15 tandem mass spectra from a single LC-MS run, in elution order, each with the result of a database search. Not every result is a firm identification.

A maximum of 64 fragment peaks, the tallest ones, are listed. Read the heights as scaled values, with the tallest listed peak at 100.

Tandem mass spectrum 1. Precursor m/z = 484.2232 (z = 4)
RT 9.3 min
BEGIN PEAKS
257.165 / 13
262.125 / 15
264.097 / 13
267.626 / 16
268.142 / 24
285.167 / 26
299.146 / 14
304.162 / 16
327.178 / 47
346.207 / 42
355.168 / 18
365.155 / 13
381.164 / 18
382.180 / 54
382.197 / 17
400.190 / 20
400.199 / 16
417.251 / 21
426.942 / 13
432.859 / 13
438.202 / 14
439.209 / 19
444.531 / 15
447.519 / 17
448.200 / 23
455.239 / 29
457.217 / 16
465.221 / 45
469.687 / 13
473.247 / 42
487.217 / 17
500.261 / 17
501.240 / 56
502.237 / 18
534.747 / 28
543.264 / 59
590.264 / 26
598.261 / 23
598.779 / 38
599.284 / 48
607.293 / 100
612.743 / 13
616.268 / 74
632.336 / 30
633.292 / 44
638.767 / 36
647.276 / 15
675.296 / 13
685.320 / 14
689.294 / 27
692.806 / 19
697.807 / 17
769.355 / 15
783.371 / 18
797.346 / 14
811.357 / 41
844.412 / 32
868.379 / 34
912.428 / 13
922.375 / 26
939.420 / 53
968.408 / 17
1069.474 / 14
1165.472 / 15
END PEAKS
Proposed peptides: not identified

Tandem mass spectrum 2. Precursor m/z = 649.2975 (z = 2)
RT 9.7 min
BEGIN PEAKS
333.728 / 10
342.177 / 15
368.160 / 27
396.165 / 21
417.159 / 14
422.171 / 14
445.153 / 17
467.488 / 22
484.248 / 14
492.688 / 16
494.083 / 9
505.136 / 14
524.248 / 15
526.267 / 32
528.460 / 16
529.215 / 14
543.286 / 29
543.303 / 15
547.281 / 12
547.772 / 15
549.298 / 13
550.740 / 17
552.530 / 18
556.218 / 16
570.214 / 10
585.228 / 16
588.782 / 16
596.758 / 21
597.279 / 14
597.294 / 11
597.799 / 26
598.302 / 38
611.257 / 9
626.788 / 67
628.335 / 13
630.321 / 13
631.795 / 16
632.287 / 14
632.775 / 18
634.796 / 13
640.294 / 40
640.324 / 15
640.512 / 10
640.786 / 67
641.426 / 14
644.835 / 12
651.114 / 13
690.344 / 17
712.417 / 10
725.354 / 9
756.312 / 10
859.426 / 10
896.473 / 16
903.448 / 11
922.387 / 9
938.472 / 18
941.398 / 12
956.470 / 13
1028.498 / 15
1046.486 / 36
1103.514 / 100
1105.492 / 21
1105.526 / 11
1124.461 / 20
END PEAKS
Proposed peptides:
* [Carbamidomethyl]-HGSGSGQSPSPSR (30%)
* H[Carbamidomethyl]GSGSGQSPSPSR (10%)
Positional isomers that this scan does not fully resolve.
What each peak is for the first candidate: y3-NH3 = 342.177; b4 = 396.165; y5-NH3 = 526.267; y5 = 543.286; y6 = 630.321; precursor-H2O(2+) = 640.294; precursor-NH3(2+) = 640.786; y11 = 1046.486; y12 = 1103.514

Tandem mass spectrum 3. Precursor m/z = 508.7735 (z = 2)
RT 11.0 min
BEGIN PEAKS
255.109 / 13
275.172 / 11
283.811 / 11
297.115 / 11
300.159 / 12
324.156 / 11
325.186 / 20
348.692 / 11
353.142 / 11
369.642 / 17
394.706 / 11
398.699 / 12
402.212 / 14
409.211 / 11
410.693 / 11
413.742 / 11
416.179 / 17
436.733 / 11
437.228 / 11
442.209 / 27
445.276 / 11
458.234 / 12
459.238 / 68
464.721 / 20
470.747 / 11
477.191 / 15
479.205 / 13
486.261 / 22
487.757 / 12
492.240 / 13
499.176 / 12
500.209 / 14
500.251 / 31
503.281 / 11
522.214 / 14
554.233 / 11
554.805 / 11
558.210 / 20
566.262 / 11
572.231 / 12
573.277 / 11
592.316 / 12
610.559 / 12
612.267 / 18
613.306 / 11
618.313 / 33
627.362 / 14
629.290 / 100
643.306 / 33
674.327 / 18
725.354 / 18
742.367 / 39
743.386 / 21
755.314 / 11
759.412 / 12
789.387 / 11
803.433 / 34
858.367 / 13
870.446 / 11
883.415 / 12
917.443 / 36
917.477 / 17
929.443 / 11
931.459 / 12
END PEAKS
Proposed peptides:
* VNK[Carbamidomethyl]DDIQK (65%)
* VNKD[Carbamidomethyl]DIQK (10%)
Positional isomers that this scan does not fully resolve.
What each peak is for the first candidate: y2 = 275.172; y6(2+) = 402.212; K[Carbamidomethyl]DD internal = 416.179; y7(2+) = 459.238; y4-NH3 = 486.261; precursor-NH3(2+) = 500.251; y4 = 503.281; b5-NH3 = 612.267; y5 = 618.313; b5 = 629.290; b6-NH3 = 725.354; b6 = 742.367; y6 = 803.433; b7 = 870.446; y7 = 917.477

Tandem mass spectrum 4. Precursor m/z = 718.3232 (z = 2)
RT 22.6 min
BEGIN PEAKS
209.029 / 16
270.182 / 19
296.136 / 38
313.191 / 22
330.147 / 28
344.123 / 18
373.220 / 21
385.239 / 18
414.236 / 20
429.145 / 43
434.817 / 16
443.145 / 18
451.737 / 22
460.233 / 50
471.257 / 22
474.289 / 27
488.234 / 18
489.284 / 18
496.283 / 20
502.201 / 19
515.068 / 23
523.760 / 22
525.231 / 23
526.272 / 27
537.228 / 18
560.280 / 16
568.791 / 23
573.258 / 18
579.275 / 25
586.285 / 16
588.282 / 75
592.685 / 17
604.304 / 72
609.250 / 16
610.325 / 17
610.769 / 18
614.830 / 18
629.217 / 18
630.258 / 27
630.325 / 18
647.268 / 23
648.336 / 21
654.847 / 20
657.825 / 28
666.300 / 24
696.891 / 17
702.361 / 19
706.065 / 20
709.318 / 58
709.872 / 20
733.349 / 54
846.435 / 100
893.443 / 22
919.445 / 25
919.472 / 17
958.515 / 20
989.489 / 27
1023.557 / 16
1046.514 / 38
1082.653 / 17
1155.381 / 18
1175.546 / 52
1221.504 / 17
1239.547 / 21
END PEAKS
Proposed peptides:
* EMEAELEDE[Carbamidomethyl]RK (65%)
What each peak is: y3 = 489.284; y8(2+) = 523.760; y9-H2O(2+) = 579.275; y9(2+) = 588.282; y4 = 604.304; precursor-H2O(2+) = 709.318; y5 = 733.349; y6 = 846.435; y8 = 1046.514; y9 = 1175.546

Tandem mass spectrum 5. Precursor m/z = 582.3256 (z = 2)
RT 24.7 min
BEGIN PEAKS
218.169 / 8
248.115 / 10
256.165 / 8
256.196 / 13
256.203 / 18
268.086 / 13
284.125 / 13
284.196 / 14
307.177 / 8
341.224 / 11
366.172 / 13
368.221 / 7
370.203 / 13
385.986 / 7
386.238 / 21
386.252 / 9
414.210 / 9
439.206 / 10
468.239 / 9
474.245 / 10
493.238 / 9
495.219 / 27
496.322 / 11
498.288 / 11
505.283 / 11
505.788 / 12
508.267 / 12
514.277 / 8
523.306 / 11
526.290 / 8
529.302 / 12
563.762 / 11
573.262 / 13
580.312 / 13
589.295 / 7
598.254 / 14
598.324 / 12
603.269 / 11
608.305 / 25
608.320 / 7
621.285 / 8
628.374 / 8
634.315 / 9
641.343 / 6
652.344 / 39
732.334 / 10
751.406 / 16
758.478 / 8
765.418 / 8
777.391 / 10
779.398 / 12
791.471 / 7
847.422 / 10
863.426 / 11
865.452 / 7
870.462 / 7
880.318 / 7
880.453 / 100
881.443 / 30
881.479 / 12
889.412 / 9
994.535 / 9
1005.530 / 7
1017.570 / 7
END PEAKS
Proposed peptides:
* [Carbamidomethyl]-LLEVEHPAAK (60%)
What each peak is: a2 = 256.203; b2 = 284.196; y4 = 386.238; EVEH internal = 495.219; y5 = 523.306; b5 = 641.343; y6 = 652.344; y7 = 751.406; y8-NH3 = 863.426; y8 = 880.453

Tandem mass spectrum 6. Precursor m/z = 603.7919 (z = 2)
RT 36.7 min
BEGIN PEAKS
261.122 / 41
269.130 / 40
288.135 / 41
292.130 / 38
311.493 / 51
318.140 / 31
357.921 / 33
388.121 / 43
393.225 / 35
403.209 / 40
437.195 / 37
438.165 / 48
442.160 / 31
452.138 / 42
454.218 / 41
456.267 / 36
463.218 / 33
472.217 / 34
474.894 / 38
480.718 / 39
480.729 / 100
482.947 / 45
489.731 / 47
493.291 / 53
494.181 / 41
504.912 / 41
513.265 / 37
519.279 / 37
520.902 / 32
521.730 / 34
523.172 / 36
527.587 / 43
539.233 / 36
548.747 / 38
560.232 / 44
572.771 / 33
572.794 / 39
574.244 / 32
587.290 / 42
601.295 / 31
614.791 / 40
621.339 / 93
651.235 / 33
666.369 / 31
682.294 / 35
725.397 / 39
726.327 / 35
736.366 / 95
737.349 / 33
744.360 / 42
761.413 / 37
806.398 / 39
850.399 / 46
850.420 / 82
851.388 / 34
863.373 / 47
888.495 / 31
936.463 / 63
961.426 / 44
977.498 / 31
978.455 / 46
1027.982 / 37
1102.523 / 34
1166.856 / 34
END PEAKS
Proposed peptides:
* DLQNDEVAFR (99%)
What each peak is: y3 = 393.225; y8-H2O(2+) = 480.729; y8(2+) = 489.731; y5 = 621.339; y6 = 736.366; y7 = 850.399; y8-NH3 = 961.426; y8 = 978.455

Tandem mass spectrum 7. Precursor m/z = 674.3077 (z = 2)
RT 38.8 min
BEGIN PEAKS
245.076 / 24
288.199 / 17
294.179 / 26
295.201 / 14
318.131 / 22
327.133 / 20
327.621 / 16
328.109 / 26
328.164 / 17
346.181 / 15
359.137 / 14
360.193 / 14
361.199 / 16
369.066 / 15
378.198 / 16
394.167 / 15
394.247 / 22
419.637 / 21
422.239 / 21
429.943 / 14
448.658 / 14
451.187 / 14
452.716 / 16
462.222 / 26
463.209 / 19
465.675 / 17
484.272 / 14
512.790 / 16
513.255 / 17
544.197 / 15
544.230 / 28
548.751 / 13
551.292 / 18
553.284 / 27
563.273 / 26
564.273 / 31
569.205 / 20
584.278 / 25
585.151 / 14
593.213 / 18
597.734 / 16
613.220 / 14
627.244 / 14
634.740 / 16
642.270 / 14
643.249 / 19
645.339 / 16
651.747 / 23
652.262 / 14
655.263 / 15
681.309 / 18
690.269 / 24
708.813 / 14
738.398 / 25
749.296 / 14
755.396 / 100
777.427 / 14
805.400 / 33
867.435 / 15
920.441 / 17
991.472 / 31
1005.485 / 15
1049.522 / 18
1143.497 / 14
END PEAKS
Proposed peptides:
* [Carbamidomethyl]-ADGYEPPVQESV (30%)
What each peak is: y4 = 462.222; b5 = 593.213; b6 = 690.269; y7 = 755.396; b10 = 1143.497

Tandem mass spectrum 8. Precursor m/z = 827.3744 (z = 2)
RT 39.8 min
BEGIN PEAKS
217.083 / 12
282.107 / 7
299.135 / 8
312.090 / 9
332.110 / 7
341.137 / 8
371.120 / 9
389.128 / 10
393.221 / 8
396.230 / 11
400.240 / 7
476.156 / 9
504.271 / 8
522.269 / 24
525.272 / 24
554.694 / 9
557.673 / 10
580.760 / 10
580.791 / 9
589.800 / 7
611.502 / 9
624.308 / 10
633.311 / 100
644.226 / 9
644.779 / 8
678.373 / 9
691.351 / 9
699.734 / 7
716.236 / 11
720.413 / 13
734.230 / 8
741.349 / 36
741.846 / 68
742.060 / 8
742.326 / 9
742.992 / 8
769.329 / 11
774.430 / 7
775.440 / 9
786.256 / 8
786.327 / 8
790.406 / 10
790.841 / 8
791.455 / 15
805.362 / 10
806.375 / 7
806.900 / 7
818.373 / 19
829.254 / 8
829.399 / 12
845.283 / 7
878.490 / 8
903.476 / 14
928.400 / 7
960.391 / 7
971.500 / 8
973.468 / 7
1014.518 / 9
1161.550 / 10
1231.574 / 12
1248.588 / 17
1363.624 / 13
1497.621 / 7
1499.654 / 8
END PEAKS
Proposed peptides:
* [Carbamidomethyl]-DTDSEEEIREAFR (70%)
* D[Carbamidomethyl]TDSEEEIREAFR (5%)
Positional isomers that this scan does not fully resolve.
What each peak is for the first candidate: TD internal = 217.083; DSE internal = 332.110; b3-H2O = 371.120; b3 = 389.128; y3 = 393.221; y6(2+) = 396.230; b4 = 476.156; y4 = 522.269; y8(2+) = 525.272; y9-H2O(2+) = 580.791; y9(2+) = 589.800; y10-H2O(2+) = 624.308; y10(2+) = 633.311; y5 = 678.373; b6-H2O = 716.236; y12(2+) = 741.349; y6-NH3 = 774.430; y6 = 791.455; precursor-H2O(2+) = 818.373; b7-H2O = 845.283; y7-NH3 = 903.476; y9-NH3 = 1161.550; y10-NH3 = 1248.588; y11-NH3 = 1363.624

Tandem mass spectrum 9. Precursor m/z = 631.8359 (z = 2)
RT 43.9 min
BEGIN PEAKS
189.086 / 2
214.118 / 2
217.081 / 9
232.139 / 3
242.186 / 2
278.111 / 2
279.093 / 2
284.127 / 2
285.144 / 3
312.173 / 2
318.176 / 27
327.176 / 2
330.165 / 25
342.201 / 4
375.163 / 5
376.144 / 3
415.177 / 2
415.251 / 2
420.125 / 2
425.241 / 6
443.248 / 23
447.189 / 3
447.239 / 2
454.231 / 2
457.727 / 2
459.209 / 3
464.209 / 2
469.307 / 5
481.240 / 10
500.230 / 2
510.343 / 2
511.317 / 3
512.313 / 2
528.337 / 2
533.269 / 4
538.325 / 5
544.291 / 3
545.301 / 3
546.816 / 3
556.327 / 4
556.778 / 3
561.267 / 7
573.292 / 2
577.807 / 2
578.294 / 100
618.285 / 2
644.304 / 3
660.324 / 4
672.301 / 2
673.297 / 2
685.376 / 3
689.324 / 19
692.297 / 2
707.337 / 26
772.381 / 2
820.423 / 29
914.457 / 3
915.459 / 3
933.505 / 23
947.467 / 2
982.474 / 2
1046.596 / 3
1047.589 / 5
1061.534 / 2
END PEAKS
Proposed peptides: no confident match

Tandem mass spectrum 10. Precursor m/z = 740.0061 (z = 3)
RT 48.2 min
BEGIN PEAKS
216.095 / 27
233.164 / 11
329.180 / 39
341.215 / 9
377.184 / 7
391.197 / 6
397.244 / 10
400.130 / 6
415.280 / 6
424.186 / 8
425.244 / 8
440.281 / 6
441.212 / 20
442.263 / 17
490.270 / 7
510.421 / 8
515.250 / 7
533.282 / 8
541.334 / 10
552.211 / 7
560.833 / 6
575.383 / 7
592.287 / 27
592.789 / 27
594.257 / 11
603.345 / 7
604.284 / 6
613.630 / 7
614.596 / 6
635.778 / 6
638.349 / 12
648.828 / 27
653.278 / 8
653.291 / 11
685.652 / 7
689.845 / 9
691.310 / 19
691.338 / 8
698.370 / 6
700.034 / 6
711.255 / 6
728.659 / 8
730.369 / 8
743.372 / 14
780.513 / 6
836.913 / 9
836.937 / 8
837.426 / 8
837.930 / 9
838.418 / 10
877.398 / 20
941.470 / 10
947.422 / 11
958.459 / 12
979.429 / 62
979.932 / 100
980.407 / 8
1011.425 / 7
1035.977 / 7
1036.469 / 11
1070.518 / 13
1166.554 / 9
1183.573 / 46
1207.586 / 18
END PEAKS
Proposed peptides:
* FLGM[Oxidation]ESC[Carbamidomethyl]GIHETTFNSIMK (90%)
What each peak is: a2 = 233.164; b5 = 594.257; y10(2+) = 604.284; y17(3+) = 653.291; y15(2+) = 877.398; y8 = 941.470; y17-CH4SO(2+) = 947.422; y17(2+) = 979.429; y17(2+)+i = 979.932; b9 = 1011.425; y18(2+) = 1035.977; b18(2+) = 1036.469; y9 = 1070.518; y10 = 1207.586

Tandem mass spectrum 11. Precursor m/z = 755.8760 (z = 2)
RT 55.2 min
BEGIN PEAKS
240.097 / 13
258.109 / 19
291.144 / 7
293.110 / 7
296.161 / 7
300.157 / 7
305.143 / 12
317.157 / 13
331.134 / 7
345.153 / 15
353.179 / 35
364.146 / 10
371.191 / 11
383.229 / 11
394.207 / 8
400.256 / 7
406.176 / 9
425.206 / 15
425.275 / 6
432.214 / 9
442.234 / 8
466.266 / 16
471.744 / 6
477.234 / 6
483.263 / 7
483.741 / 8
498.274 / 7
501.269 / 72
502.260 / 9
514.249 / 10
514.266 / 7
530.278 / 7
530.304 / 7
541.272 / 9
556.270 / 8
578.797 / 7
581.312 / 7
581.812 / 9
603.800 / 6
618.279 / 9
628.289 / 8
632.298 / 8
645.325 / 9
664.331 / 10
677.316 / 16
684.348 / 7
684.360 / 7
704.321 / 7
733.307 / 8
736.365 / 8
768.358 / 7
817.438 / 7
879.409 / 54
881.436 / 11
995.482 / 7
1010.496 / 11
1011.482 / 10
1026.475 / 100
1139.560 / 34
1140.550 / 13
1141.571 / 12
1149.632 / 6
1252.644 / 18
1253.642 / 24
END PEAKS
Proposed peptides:
* EIAEAYLGYPVTNA (85%)
What each peak is: b3-H2O = 296.161; y3 = 305.143; b4-H2O = 425.206; y5-H2O = 483.263; y5 = 501.269; b5 = 514.249; y6 = 664.331; b6 = 677.316; y7-NH3 = 704.321; b9 = 1010.496

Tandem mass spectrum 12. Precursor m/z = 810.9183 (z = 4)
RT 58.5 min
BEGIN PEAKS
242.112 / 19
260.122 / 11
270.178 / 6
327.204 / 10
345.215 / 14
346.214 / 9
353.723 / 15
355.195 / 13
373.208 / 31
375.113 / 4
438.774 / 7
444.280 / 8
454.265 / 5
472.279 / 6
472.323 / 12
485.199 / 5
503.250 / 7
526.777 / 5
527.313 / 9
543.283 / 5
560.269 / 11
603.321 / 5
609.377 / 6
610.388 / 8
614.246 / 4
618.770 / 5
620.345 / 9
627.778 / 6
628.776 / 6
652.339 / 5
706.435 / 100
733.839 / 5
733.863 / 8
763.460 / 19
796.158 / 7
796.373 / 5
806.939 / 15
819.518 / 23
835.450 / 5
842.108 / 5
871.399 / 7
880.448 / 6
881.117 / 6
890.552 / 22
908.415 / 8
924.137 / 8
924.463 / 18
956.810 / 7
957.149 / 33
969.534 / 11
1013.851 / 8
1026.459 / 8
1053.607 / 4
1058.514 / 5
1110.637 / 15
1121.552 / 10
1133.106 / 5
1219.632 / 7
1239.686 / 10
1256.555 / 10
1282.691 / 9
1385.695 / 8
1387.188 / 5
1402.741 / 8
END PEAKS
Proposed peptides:
* TTGIVMDSGDGVTH[Carbamidomethyl]TVPIYEGYALPHAILR (25%)
* TTGIVMDSGD[Carbamidomethyl]GVTHTVPIYEGYALPHAILR (5%)
* TTGIVMD[Carbamidomethyl]SGDGVTHTVPIYEGYALPHAILR (5%)
Positional isomers that this scan does not fully resolve.
What each peak is for the first candidate: b3-H2O = 242.112; b3 = 260.122; GIV internal = 270.178; y6-NH3(2+) = 345.215; y6(2+) = 353.723; b4-H2O = 355.195; b4 = 373.208; DSGD internal = 375.113; a5 = 444.280; b5-H2O = 454.265; b5 = 472.279; y4 = 472.323; PIYE internal = 503.250; y9(2+) = 527.313; PIYEG internal = 560.269; b6 = 603.321; y5 = 609.377; y11(2+) = 620.345; y6 = 706.435; y14(2+) = 806.939; y7 = 819.518; y8 = 890.552; y26(3+) = 956.810; y9 = 1053.607; y10 = 1110.637; y11 = 1239.686; y12-NH3 = 1385.695; y12 = 1402.741

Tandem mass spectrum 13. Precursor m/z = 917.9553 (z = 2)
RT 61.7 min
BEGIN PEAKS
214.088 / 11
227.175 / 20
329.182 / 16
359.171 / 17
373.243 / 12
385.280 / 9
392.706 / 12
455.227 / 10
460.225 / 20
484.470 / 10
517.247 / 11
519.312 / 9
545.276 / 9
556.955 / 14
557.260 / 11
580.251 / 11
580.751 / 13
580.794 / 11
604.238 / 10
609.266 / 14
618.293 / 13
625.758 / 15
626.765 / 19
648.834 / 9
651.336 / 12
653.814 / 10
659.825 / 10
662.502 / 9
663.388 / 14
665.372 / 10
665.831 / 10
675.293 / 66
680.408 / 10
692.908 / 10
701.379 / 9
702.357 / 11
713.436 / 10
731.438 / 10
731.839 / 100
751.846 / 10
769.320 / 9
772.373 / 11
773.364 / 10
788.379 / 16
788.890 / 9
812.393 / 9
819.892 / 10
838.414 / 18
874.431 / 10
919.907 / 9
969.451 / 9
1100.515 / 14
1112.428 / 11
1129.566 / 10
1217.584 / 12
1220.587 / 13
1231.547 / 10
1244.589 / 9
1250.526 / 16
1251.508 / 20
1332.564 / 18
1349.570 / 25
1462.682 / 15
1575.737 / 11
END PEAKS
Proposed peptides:
* NMITGTSQADC[Carbamidomethyl]AVLIVAA (90%)
What each peak is: b3 = 359.171; y4 = 373.243; b4 = 460.225; b5 = 517.247; b6 = 618.293; b12 = 1250.526; b13-NH3 = 1332.564; b13 = 1349.570; b14 = 1462.682; b15 = 1575.737

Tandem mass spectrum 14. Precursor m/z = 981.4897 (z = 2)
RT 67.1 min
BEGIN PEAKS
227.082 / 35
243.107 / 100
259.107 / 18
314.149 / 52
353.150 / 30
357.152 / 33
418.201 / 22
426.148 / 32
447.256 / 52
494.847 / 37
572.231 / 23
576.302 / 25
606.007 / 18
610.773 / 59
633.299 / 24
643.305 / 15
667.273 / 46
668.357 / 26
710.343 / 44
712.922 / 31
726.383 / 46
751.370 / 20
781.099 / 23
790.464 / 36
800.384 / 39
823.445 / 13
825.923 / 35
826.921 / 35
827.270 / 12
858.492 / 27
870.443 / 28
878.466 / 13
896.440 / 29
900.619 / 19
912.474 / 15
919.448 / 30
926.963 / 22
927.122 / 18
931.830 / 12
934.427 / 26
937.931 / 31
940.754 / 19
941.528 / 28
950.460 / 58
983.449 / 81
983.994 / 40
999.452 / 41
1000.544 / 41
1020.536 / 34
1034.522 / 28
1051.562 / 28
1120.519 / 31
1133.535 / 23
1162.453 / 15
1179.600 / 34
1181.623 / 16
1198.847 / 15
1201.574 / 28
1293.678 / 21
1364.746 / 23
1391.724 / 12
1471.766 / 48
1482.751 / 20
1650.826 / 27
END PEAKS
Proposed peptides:
* [Carbamidomethyl]-ANAPC[Carbamidomethyl]VIFIDELDSVGGK (40%)
What each peak is: b2 = 243.107; b3 = 314.149; y5 = 447.256; y9 = 919.448; y11 = 1179.600; y13 = 1391.724

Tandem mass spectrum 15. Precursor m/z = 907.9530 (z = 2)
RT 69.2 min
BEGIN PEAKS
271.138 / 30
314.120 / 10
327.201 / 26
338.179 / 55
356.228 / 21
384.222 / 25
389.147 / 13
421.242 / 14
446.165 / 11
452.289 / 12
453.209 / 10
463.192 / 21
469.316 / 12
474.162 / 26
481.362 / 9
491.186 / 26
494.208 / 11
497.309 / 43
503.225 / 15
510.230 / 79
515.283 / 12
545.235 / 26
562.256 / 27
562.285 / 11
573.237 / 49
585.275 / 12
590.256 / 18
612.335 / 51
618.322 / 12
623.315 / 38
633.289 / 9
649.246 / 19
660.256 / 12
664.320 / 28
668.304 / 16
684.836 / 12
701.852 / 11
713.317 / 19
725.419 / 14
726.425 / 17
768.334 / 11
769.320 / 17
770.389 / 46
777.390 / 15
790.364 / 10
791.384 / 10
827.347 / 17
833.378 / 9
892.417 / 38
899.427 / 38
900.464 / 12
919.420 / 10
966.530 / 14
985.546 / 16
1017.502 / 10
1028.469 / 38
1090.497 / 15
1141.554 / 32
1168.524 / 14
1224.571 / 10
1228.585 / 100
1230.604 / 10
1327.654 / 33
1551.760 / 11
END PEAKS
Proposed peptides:
* AAAIGIDLGTTYSC[Carbamidomethyl]VGVF (90%)
What each peak is: b4 = 327.201; a5 = 356.228; b5 = 384.222; y4 = 421.242; b6 = 497.309; b7 = 612.335; y6 = 668.304; b8 = 725.419; precursor-NH3(2+) = 899.427; b11-H2O = 966.530; y10 = 1090.497

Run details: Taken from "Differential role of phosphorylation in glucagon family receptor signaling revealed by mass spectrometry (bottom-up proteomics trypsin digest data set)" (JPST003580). Origin (species): Homo sapiens. Conditions of this sample: strain: FreeStyle 293-F; material: cells; treatment: vehicle (DMSO); time: 10 min. Proteins were cut into peptides with trypsin.